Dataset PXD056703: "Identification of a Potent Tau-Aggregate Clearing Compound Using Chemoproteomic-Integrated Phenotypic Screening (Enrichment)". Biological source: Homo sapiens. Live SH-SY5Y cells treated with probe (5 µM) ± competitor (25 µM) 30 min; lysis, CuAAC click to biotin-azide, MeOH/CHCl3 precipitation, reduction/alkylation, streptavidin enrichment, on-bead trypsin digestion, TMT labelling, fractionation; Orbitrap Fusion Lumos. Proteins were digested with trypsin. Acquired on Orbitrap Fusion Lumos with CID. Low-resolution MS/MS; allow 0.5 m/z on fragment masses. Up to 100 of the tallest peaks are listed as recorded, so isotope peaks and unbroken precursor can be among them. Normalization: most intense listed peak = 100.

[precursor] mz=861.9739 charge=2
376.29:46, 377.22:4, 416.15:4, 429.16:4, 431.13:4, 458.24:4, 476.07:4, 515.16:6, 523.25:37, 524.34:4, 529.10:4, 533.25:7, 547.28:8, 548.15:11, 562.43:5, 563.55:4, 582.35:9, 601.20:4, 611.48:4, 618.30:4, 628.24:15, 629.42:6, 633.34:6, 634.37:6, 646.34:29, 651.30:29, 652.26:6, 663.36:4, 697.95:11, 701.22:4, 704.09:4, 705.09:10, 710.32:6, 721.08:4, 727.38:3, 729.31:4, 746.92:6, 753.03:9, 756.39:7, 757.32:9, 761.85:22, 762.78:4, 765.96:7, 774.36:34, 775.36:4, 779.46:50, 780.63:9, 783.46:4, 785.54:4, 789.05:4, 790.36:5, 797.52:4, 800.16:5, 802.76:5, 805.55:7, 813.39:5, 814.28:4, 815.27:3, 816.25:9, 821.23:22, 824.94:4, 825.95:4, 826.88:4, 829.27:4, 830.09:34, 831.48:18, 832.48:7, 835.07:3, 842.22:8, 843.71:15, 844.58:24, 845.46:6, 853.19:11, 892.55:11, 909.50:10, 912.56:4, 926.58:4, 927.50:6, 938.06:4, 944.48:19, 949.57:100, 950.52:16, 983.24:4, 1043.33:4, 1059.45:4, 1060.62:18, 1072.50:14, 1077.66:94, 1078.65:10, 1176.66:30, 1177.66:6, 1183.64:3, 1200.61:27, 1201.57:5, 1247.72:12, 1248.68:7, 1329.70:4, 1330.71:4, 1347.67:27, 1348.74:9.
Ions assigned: [(376.29, "y1"), (377.22, "y1 13C"), (458.24, "b4-H2O"), (523.25, "y2"), (524.34, "y2 13C"), (547.28, "b5"), (618.30, "a6"), (628.24, "b6-H2O"), (633.34, "y3-H2O"), (646.34, "b6"), (651.30, "y3"), (652.26, "y3 13C"), (697.95, "y10++"), (756.39, "b7-H2O"), (757.32, "b7-NH3"), (761.85, "y11++"), (774.36, "b7"), (775.36, "b7 13C"), (779.46, "y4"), (780.63, "y4 13C"), (813.39, "b8-H2O"), (831.48, "b8"), (832.48, "b8 13C"), (853.19, "precursor-H2O++"), (892.55, "y5"), (927.50, "b9-NH3"), (944.48, "b9"), (949.57, "y6"), (950.52, "y6 13C"), (1060.62, "y7-NH3"), (1072.50, "b10"), (1077.66, "y7"), (1078.65, "y7 13C"), (1176.66, "y8"), (1177.66, "y8 13C"), (1183.64, "b11-NH3"), (1200.61, "b11"), (1201.57, "b11 13C"), (1247.72, "y9"), (1248.68, "y9 13C"), (1329.70, "b12-H2O"), (1330.71, "b12-NH3"), (1347.67, "b12"), (1348.74, "b12 13C")]
Top hit: LSQM[Oxidation]AVQGLQQFK[TMT6plex]
Assignment confidence: 0.99
Mods: oxidation on M4 and a TMT 6/10/11-plex tag on K13
Precursor error: -0.3 ppm
Share of listed intensity explained: 69%
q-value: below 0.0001
From protein: Translocation protein SEC63 homolog (SEC63, Q9UGP8)
Position in protein: 369-381
Taxon: Homo sapiens
Residues the ladder does not order: L1-S2